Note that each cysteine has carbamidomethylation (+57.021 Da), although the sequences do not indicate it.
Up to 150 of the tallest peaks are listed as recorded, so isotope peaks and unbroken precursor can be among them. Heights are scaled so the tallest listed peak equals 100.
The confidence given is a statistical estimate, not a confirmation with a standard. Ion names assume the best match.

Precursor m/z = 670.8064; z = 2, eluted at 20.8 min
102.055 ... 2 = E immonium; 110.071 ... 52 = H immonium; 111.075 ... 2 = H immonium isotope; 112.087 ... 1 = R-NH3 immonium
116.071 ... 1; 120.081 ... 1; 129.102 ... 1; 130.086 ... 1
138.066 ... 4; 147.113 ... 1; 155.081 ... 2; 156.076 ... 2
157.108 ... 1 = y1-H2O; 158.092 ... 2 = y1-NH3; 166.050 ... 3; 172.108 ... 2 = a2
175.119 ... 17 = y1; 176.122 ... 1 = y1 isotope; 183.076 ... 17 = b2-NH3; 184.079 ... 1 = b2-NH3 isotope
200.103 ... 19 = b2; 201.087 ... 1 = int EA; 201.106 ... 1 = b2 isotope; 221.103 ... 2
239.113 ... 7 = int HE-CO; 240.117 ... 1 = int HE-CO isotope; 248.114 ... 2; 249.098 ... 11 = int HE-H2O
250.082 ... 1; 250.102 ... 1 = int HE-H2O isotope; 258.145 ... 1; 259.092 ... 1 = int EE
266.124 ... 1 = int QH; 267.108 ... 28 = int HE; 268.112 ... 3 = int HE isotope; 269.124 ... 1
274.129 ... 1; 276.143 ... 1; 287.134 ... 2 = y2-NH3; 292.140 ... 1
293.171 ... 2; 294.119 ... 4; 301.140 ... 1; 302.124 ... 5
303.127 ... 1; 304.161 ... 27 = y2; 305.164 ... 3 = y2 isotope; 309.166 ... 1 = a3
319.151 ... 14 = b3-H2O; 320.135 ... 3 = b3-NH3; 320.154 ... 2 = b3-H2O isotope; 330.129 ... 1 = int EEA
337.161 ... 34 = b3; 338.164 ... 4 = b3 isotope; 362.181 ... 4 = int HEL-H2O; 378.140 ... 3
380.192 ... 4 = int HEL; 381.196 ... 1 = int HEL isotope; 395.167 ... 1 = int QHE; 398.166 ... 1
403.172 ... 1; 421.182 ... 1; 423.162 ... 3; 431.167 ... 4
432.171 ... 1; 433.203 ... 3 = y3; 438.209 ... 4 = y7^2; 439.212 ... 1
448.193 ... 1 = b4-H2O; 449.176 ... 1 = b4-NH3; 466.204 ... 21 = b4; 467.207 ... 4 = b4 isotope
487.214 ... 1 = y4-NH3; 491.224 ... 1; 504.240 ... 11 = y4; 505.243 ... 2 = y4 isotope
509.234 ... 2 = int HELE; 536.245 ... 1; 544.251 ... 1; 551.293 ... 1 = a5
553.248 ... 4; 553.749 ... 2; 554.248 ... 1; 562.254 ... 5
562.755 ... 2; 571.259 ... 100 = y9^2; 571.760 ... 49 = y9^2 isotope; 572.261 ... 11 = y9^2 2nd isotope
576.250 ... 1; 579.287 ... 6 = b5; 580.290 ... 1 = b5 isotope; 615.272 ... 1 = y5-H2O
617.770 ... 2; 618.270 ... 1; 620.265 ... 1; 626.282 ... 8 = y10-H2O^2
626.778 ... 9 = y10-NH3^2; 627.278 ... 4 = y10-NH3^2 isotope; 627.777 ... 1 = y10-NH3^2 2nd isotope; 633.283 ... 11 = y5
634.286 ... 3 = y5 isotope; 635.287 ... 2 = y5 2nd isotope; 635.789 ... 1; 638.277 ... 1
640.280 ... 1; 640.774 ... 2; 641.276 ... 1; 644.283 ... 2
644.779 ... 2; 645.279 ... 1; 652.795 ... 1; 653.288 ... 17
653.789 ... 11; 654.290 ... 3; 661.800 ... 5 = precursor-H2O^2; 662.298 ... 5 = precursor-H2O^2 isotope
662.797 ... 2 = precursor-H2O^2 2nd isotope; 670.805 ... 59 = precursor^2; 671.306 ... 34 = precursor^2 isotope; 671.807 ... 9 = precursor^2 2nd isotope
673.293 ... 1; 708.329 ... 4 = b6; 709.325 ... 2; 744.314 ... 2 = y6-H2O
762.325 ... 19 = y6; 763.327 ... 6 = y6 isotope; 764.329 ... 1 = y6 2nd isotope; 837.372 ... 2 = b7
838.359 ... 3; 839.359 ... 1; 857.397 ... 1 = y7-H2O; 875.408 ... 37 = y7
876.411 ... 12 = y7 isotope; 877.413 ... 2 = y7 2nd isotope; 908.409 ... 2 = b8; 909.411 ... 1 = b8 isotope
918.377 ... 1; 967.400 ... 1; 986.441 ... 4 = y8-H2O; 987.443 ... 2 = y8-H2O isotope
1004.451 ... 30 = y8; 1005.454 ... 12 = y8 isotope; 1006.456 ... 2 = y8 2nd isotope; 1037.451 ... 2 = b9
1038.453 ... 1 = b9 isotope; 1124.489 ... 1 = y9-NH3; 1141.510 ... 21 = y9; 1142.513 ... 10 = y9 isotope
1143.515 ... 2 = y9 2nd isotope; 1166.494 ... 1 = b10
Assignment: AQHELEEAEER
Match confidence: very strong
Elemental formula: C54H85N17O23
Calculated monoisotopic mass: 1339.6004 Da
Intensity explained: 87%
Bonds covered: 9 of 10
From protein: Myosin-3 (MYH3, P11055)
Location: 1900-1910
Residues the ladder does not order: A1-Q2

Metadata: The analysed material came from Homo sapiens. Sample conditions: method: strong cation exchange fractionation; extract: strong cation exchange peptide fraction; fraction: SCX fraction 4. Cleavage enzyme: trypsin. Precursor fragmentation: HCD.